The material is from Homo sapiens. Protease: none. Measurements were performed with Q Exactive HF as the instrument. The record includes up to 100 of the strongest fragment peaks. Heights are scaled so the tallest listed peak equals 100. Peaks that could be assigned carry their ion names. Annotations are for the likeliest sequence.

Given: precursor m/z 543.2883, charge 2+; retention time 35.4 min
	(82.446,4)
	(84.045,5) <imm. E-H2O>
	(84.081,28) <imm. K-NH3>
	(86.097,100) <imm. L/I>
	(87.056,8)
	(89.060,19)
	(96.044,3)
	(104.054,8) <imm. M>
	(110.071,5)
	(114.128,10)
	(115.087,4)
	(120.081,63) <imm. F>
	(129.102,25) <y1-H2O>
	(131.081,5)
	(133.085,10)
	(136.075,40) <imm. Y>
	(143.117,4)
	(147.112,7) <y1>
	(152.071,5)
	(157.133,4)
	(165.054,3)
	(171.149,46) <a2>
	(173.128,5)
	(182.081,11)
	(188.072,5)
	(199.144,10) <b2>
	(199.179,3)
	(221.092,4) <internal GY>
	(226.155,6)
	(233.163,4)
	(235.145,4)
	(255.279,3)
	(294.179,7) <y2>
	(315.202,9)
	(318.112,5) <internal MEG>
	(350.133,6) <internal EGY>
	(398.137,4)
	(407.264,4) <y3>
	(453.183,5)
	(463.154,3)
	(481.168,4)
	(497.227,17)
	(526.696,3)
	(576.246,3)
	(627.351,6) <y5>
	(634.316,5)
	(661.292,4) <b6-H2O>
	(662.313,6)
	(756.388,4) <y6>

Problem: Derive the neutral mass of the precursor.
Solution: The value is 1084.562 Da, the product of (m/z − 1.00728) and 2.

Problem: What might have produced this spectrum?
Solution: VVMEGYLFK
Probability: 99%
Other candidates: none found